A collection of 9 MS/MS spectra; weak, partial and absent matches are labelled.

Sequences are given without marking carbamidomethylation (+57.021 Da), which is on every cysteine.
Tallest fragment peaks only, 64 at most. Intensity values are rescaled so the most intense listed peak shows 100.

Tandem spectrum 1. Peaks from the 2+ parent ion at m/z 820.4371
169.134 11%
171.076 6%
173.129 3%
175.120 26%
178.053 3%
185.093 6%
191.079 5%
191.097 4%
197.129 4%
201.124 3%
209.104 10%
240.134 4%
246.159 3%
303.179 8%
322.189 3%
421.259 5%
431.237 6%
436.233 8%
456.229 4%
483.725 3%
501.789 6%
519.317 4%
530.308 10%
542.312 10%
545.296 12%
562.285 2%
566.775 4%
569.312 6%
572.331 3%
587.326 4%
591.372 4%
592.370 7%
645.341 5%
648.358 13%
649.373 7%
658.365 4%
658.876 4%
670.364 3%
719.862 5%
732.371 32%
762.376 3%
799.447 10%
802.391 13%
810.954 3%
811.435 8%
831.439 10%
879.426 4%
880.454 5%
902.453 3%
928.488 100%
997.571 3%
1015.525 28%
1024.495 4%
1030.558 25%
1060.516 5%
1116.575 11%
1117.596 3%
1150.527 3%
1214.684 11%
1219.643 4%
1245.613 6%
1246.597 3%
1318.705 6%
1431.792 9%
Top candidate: HALVLSNDGLVTSASR - high, 90%
Mass error: -5.7 ppm | Source protein: Roadblock/LC7 domain protein (SRIMR7_04630, A0ABY3YV92)
Marked peaks:
- y1, 175.120
- b2-H2O, 191.097
- b2, 209.104
- b3, 322.189
- b4, 421.259
- b13-H2O++, 645.341
- precursor-H2O++, 811.435
- y12, 1219.643
- y13, 1318.705
- y14, 1431.792

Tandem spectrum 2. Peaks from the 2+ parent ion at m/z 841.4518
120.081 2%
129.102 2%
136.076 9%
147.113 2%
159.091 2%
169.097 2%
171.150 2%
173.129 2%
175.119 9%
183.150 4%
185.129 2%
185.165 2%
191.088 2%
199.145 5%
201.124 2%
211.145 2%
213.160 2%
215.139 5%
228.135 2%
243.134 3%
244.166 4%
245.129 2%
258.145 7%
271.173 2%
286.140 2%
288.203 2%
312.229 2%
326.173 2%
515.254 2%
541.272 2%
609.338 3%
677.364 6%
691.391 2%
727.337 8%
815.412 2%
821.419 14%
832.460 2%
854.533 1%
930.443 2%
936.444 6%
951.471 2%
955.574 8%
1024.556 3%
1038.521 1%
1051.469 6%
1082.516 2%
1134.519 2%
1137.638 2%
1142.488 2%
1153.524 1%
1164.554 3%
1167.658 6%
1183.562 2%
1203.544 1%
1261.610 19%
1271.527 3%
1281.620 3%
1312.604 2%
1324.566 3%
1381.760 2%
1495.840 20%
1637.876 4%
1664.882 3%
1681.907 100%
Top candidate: ADTARPDTPLWGLLR - very high, 99%
Mass error: -3.4 ppm | Source protein: Miniconductance mechanosensitive channel MscM (mscM, A0ABY3Z8B5)
Marked peaks:
- imm. W, 159.091
- y1, 175.119
- y2-NH3, 271.173
- y2, 288.203
- b5, 515.254
- b7, 727.337
- y7, 854.533
- y8, 955.574
- b10, 1038.521
- y10, 1167.658
- b12, 1281.620
- y13, 1495.840
- precursor, 1681.907

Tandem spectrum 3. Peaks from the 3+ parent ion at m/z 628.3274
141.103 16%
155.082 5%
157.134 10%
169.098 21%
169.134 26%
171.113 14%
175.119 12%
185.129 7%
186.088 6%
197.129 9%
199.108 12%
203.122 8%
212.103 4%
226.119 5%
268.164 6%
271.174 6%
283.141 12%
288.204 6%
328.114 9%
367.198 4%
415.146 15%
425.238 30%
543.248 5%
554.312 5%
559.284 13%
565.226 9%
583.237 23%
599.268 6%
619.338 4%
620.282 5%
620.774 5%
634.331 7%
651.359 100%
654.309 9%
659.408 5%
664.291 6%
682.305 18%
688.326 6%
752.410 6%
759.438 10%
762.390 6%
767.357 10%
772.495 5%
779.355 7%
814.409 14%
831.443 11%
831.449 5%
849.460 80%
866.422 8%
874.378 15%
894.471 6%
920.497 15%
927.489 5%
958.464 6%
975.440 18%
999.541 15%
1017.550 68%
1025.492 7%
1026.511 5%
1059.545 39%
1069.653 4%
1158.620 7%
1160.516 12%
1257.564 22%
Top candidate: LAPDDSPAVPAPTPQGPPR - very high, 99%
Mass error: +1.0 ppm | Source protein: Uncharacterized protein (SRIMR7_36810, A0ABY3ZBN4)
Marked peaks:
- internal AP-CO, 141.103
- internal GP, 155.082
- a2, 157.134
- internal AP, 169.098
- internal VP-CO, 169.134
- internal AV, 171.113
- y1, 175.119
- b2, 185.129
- internal QG, 186.088
- internal VP, 197.129
- internal PT, 199.108
- internal PQ, 226.119
- internal PAV, 268.164
- internal PQG, 283.141
- internal PDD, 328.114
- internal PAPT, 367.198
- internal PDDS, 415.146
- y8++, 425.238
- y5, 554.312
- internal PDDSPA, 583.237
- b6, 599.268
- y6-NH3, 634.331
- y6, 651.359
- y7, 752.410
- b8, 767.357
- y8-H2O, 831.449
- y8, 849.460
- b9, 866.422
- y9, 920.497
- y10-H2O, 999.541
- y10, 1017.550

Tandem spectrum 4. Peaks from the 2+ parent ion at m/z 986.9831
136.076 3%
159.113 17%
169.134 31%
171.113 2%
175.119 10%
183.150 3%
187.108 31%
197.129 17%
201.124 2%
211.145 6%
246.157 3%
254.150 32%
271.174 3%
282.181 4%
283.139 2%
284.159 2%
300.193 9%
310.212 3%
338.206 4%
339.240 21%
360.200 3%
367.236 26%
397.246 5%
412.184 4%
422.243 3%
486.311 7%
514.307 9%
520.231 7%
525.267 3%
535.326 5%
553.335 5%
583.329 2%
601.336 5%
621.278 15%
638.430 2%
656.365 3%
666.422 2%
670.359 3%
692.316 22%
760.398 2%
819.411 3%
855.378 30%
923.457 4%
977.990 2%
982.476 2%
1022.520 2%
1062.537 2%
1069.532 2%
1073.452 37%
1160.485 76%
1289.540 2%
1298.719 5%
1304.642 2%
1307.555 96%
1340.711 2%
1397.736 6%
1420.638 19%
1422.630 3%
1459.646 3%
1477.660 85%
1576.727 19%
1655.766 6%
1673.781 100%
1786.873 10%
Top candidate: SVLPVGLFSSMYATCNAR - very high, 99%
Mass error: -1.5 ppm | Source protein: Flavin-dependent thymidylate synthase (thyX, A0ABY3YYY9)
Marked peaks:
- imm. Y, 136.076
- a2, 159.113
- internal PV-CO, 169.134
- internal GL, 171.113
- y1, 175.119
- internal LP-CO, 183.150
- b2, 187.108
- internal PV, 197.129
- internal LP, 211.145
- y2, 246.157
- internal PVG, 254.150
- b3-H2O, 282.181
- b3, 300.193
- internal VLP, 310.212
- y3, 360.200
- internal LPVG, 367.236
- b4, 397.246
- internal PVGLF, 514.307
- y4, 520.231
- b6-H2O, 535.326
- b6, 553.335
- internal PVGLFS, 601.336
- y5, 621.278
- b7, 666.422
- y6, 692.316
- y7, 855.378
- precursor-H2O++, 977.990
- y9, 1073.452
- y10, 1160.485
- y11-H2O, 1289.540
- y11, 1307.555
- y12, 1420.638
- y13-H2O, 1459.646
- y13, 1477.660
- y14, 1576.727
- y15-H2O, 1655.766
- y15, 1673.781
- y16, 1786.873

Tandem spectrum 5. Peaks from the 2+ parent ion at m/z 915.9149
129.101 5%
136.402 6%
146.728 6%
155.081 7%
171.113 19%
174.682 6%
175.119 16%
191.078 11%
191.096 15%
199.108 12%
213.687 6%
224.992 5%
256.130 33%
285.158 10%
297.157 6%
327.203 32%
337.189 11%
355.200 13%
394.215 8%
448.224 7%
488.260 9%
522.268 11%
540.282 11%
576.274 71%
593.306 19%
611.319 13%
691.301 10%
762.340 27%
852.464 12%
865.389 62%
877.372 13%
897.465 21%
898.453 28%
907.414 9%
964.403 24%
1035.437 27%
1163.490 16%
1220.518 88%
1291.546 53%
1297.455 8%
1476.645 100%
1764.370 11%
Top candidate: TPGVGQAGGAASDADGAGSER - very high, 99%
Mass error: +0.7 ppm | Source protein: ARB-07466-like C-terminal domain-containing protein (SRIMR7_13840, A0ABY3YYW1)
Marked peaks:
- internal PG, 155.081
- a2, 171.113
- y1, 175.119
- b2, 199.108
- b3, 256.130
- internal VGQ, 285.158
- a4, 327.203
- b4-H2O, 337.189
- b4, 355.200
- b5-H2O, 394.215
- y4, 448.224
- b6-H2O, 522.268
- b6, 540.282
- y6, 576.274
- b7-H2O, 593.306
- b7, 611.319
- y7, 691.301
- y8, 762.340
- y20++, 865.389
- y9, 877.372
- precursor-NH3++, 907.414
- y10, 964.403
- y11, 1035.437
- y13, 1163.490
- y14, 1220.518
- y15, 1291.546
- y17, 1476.645

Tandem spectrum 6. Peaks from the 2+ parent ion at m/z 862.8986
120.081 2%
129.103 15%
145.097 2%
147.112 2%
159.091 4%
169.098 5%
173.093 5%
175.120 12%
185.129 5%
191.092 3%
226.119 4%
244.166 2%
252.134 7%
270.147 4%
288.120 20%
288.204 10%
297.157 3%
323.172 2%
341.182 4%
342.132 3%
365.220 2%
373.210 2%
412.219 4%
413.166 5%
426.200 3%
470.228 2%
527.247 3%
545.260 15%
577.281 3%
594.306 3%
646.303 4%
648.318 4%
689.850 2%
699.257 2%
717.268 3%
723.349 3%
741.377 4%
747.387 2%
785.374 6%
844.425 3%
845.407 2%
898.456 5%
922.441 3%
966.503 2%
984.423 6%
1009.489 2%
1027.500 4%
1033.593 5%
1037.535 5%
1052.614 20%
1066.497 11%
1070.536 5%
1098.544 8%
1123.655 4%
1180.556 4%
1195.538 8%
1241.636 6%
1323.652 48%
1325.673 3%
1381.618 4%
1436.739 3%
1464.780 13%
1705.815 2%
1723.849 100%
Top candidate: IAASWEGSAQEGYQAR isolated at M+1 - moderate, 75%
Marked peaks:
- imm. W, 159.091
- y1, 175.120
- b2, 185.129
- y5-NH3, 577.281
- y5, 594.306
- y6, 723.349
- y8, 922.441
- y10, 1066.497
- y11, 1195.538
- y12, 1381.618

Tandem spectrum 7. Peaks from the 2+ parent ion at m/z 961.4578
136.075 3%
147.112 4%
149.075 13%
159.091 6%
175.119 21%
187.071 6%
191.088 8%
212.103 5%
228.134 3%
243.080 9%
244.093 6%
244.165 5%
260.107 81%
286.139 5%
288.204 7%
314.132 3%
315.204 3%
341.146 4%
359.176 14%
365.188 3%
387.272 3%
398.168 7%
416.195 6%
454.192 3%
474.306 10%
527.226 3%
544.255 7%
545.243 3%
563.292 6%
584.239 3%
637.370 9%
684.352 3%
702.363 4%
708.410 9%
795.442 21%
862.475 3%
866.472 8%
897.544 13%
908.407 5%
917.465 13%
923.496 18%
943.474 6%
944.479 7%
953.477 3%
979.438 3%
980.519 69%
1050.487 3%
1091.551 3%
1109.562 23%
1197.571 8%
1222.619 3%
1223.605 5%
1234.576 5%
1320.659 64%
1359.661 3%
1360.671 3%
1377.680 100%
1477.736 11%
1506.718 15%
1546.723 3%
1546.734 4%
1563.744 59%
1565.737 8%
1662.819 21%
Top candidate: MQVGEGPNEGGASAYSVLR - very high, 99%
Mass error: +0.6 ppm | Source protein: General stress protein 69 (yhdN4, A0ABY3YYI5)
Marked peaks:
- imm. Y, 136.075
- y1, 175.119
- internal GE, 187.071
- internal PN, 212.103
- internal QV, 228.134
- b2-NH3, 243.080
- internal NE, 244.093
- b2, 260.107
- internal VGE, 286.139
- y2, 288.204
- internal PNE, 341.146
- b3, 359.176
- y3, 387.272
- internal EGPN, 398.168
- b4, 416.195
- y4, 474.306
- b5-H2O, 527.226
- b5, 545.243
- y5, 637.370
- y6, 708.410
- y7, 795.442
- y8, 866.472
- y9, 923.496
- y10, 980.519
- y11-H2O, 1091.551
- y11, 1109.562
- y12, 1223.605
- y13, 1320.659
- y14-H2O, 1359.661
- y14-H2O 13C, 1360.671
- y14, 1377.680
- y15, 1506.718
- y16-NH3, 1546.723
- y16, 1563.744
- y17, 1662.819

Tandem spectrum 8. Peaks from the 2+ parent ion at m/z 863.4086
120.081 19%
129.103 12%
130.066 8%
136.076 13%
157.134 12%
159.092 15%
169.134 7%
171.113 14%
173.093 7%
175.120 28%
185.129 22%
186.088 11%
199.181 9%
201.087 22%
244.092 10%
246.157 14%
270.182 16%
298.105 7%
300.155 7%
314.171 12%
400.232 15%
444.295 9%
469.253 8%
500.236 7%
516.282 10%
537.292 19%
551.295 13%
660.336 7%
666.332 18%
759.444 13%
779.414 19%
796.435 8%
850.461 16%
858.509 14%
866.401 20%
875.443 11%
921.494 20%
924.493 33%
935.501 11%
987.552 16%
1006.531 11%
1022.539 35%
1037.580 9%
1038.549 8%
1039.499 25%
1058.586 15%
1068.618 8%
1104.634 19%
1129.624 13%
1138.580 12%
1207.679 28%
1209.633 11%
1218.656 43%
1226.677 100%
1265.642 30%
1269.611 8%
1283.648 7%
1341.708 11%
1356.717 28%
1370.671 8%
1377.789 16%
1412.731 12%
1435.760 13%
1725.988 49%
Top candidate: TPDEGGYAGVLDGFATR - high, 90%
Mass error: +1.2 ppm | Source protein: Secreted protein (SRIMR7_30095, A0ABY3Z7W2)
Marked peaks:
- imm. F, 120.081
- imm. Y, 136.076
- a2, 171.113
- y1, 175.120
- y5, 551.295
- y6, 666.332
- y7, 779.414
- y9, 935.501
- y10, 1006.531
- y13-H2O, 1265.642
- y13, 1283.648

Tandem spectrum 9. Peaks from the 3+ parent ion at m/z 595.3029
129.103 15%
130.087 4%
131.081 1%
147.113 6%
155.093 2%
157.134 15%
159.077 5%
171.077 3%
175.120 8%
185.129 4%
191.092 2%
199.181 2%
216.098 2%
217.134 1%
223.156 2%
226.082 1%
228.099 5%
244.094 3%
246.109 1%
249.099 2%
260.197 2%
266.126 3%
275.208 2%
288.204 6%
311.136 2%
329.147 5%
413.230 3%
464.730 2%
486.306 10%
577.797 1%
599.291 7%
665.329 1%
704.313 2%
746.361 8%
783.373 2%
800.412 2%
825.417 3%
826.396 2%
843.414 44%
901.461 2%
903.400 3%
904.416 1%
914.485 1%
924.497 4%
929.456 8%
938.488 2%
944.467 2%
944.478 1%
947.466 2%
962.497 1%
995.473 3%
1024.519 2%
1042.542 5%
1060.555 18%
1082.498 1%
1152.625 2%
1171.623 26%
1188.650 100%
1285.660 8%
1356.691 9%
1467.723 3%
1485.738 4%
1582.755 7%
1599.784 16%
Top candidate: ALNEADEDNNRGPLKK - high, 90%
Mass error: +0.5 ppm | Source protein: Small ribosomal subunit protein uS9 (rpsI, A0ABY3Z4M7)
Marked peaks:
- y1-H2O, 129.103
- y1-NH3, 130.087
- y1, 147.113
- a2, 157.134
- b2, 185.129
- y2, 275.208
- y10-H2O, 1152.625
- y11, 1285.660
- y12, 1356.691
- y13-H2O, 1467.723
- y13, 1485.738
- y14-NH3, 1582.755
- y14, 1599.784

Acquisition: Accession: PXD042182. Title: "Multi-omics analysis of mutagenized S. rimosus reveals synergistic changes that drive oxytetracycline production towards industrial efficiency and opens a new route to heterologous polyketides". Organism: Streptomyces rimosus subsp. rimosus. Protein cleavage by trypsin. Data were collected on Q Exactive HF. Charge deconvolution was applied to those fragments whose charge was readable.